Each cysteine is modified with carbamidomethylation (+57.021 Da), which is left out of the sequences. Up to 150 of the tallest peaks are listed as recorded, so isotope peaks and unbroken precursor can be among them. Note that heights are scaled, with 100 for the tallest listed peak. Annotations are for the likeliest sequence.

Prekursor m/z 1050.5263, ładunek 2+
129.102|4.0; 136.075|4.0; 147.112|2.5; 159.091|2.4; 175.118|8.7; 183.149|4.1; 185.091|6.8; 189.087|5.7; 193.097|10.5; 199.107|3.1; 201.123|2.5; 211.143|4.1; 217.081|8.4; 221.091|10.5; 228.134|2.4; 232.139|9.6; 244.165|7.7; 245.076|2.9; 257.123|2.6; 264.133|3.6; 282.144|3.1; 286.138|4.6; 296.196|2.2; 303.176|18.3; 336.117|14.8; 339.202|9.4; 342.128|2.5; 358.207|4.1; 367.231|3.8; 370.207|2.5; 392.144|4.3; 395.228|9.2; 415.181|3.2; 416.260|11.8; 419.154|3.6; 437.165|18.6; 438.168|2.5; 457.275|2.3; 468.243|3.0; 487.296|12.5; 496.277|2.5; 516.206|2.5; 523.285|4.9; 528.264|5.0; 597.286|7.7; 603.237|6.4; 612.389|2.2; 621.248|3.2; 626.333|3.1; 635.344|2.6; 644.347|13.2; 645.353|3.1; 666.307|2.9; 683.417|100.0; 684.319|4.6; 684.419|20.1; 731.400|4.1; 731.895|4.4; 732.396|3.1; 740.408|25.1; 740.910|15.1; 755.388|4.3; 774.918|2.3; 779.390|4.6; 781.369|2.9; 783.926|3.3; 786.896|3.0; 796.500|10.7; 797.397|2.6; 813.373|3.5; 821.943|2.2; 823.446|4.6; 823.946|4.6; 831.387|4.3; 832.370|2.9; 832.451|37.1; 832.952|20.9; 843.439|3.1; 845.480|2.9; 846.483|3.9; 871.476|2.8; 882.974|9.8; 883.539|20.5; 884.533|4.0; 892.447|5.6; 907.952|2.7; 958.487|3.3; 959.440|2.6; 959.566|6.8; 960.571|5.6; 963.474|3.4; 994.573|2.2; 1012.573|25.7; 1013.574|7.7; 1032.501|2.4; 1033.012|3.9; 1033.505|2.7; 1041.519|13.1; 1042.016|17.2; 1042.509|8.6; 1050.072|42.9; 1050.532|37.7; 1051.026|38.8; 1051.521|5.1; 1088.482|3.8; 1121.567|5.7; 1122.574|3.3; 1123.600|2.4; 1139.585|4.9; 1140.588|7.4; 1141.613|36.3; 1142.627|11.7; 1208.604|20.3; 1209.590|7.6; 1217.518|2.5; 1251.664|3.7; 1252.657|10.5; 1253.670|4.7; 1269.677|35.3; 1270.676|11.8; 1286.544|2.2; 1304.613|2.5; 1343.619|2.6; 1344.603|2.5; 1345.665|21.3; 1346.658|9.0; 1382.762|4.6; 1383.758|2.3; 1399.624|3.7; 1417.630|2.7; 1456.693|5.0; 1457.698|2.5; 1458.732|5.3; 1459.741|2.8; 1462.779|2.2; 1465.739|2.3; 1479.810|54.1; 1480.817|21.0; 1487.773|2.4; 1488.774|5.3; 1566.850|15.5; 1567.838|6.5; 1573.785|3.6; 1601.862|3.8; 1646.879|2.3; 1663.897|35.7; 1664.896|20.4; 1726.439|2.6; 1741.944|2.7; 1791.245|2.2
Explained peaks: Y immonium at 136.075, W immonium at 159.091, y1 at 175.118, b3 at 286.138, b4 at 415.181, b5 at 528.264, y5-H2O at 626.333, y5 at 644.347, y5+i at 645.353, y6-NH3 at 740.408, b7 at 755.388, y13^2 at 786.896, y14^2 at 843.439, y7 at 871.476, b8 at 892.447, y15^2 at 907.952, b17^2 at 963.474, precursor-H2O^2 at 1041.519, precursor-H2O^2+i at 1042.016, precursor-H2O^2+2i at 1042.509, y9 at 1121.567, y9+i at 1122.574, y10 at 1208.604, b12 at 1343.619, y11 at 1345.665, y11+i at 1346.658, b13 at 1456.693, b13+i at 1457.698, y12 at 1458.732, y12+i at 1459.741
Likeliest peptide: AVDELNLHSYSNLPSWVR (confidence 99%)
Mods: none
Molecular formula: C94H142N26O29
Bonds covered: 11 of 17
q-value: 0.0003
Protein: Dynein heavy chain, cytoplasmic (LOC116299720, A0A6P8I8B9)
Neutral mass: 2099.038 Da
Residues the ladder does not order: A1-D3, Y10-S11, P14-V17

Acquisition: This sample is of Actinia fragacea origin. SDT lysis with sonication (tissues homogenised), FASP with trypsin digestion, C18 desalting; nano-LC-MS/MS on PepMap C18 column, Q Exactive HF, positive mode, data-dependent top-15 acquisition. Recorded for this sample: material: nematocysts; extract: SDT buffer protein extract, trypsin digest. Proteins were digested with trypsin. Acquired on Q Exactive HF.